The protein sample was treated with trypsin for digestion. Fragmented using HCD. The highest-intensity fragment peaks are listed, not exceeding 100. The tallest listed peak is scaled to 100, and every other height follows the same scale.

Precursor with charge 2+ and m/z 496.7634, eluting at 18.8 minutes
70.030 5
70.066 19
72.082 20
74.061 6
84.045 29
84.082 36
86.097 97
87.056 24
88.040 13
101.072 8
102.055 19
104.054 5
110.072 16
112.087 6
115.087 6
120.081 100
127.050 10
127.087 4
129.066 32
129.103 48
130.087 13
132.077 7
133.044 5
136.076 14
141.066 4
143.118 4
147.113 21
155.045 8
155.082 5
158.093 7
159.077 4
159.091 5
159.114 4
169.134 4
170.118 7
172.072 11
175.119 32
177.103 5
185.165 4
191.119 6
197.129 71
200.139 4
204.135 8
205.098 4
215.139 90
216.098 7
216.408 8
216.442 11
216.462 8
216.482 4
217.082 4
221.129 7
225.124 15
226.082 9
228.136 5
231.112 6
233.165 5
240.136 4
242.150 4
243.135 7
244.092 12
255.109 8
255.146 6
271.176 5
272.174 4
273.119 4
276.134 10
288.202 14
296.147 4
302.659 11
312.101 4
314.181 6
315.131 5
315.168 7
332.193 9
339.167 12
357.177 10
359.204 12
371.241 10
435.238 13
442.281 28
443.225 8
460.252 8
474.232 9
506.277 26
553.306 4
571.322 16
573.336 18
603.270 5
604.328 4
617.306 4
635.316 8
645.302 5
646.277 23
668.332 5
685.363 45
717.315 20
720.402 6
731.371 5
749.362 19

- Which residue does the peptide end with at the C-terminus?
  Lysine, symbol K.

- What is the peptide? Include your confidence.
  GNTFLQQGK - 0.99

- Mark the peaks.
  120.08 immonium F, 86.10 immonium L/I, 129.10 y1-H2O+, 84.08 immonium K-NH3, 84.05 immonium Q-NH3, 87.06 immonium N, 147.11 y1+, 573.34 y5+, 130.09 y1-NH3+, 172.07 b2+, 332.19 y3+, 204.14 y2+, 155.05 b2-NH3+, 101.07 immonium Q, 255.11 b3-H2O+, 443.23 y4-NH3+, 460.25 y4+, 315.17 y3-NH3+, 720.40 y6+, 314.18 y3-H2O+, 74.06 immonium T, 273.12 b3+
Another precursor seems to contribute: EINEAM[Oxidation]LR/2 at m/z 496.25, with 175.12 y1+, 243.14 b2+, 288.20 y2+, 357.18 b3+, 435.24 y3+, 506.28 y4+, 635.32 y5+, 749.36 y6+